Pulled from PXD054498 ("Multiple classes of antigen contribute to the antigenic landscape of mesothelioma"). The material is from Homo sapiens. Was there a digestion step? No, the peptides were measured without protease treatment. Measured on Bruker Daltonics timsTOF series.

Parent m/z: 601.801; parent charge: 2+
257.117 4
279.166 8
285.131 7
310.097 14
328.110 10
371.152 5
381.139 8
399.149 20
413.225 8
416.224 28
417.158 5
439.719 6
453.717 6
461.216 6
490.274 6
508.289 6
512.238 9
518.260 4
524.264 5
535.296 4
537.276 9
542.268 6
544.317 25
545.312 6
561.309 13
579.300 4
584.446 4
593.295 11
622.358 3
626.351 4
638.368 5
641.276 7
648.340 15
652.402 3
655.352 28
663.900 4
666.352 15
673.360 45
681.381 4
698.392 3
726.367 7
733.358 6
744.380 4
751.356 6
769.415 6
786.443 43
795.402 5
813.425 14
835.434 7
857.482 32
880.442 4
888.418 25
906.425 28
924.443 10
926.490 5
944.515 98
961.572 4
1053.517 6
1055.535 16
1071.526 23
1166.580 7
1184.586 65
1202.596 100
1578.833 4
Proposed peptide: EESAIEKHFL
Estimated probability: 0.99
Mods: none
Share of listed intensity explained: 64%
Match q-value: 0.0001
From protein: RNA-binding protein 34 (RBM34, P42696)
Organism: Homo sapiens
Measured neutral mass: 1201.587 Da
Residues whose order the peaks leave open: F9-L10
Peaks accounted for:
257.117 4 unknown
279.166 8 y2
285.131 7 int HF
310.097 14 unknown
328.110 10 b3-H2O
371.152 5 unknown
381.139 8 unknown
399.149 20 b4-H2O
413.225 8 int KHF
416.224 28 y3
417.158 5 b4
439.719 6 unknown
453.717 6 b8-H2O++
461.216 6 unknown
490.274 6 unknown
508.289 6 int IEKH
512.238 9 b5-H2O
518.260 4 unknown
524.264 5 unknown
535.296 4 unknown
537.276 9 y9++
542.268 6 int EKHF
544.317 25 y4
545.312 6 y4 isotope
561.309 13 unknown
579.300 4 unknown
584.446 4 unknown
593.295 11 p-NH3++
622.358 3 unknown
626.351 4 unknown
638.368 5 unknown
641.276 7 b6-H2O
648.340 15 unknown
652.402 3 unknown
655.352 28 y5-H2O
663.900 4 unknown
666.352 15 unknown
673.360 45 y5
681.381 4 unknown
698.392 3 unknown
726.367 7 unknown
733.358 6 unknown
744.380 4 unknown
751.356 6 unknown
769.415 6 y6-NH3
786.443 43 y6
795.402 5 unknown
813.425 14 unknown
835.434 7 unknown
857.482 32 y7
880.442 4 unknown
888.418 25 unknown
906.425 28 b8-H2O
924.443 10 b8
926.490 5 y8-H2O
944.515 98 y8
961.572 4 unknown
1053.517 6 unknown
1055.535 16 y9-H2O
1071.526 23 unknown
1166.580 7 unknown
1184.586 65 unknown
1202.596 100 p
1578.833 4 unknown